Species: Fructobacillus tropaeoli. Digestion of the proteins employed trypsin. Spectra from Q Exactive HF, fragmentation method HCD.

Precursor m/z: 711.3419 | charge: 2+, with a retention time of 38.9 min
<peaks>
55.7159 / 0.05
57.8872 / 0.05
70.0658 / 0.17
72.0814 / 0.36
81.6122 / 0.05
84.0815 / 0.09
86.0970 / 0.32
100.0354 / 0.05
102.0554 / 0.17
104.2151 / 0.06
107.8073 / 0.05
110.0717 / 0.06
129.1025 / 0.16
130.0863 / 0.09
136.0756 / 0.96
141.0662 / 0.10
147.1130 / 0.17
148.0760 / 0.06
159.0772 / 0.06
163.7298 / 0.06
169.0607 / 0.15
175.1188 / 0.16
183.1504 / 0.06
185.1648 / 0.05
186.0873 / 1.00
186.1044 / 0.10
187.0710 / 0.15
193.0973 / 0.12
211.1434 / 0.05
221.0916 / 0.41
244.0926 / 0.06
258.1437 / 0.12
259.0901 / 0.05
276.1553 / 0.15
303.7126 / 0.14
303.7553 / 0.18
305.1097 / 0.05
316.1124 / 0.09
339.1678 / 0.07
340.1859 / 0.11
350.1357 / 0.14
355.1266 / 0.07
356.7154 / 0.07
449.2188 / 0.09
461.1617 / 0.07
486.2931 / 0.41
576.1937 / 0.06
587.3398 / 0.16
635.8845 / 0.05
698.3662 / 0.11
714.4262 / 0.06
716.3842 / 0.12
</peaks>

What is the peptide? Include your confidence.
YGEENIETPIEK
Chance of being right: 0.99

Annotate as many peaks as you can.
70.0658 -> imm. P | 84.0815 -> imm. K-NH3 | 86.0970 -> imm. L/I | 102.0554 -> imm. E | 129.1025 -> y1-H2O | 130.0863 -> y1-NH3 | 136.0756 -> imm. Y | 147.1130 -> y1 | 159.0772 -> internal GE-CO | 169.0607 -> internal GE-H2O | 183.1504 -> internal PI-CO | 187.0710 -> internal GE | 193.0973 -> a2 | 211.1434 -> internal PI | 221.0916 -> b2 | 244.0926 -> internal EN | 258.1437 -> y2-H2O | 276.1553 -> y2 | 316.1124 -> internal GEE | 340.1859 -> internal PIE | 350.1357 -> b3 | 486.2931 -> y4 | 576.1937 -> b5-NH3 | 587.3398 -> y5 | 698.3662 -> y6-H2O | 716.3842 -> y6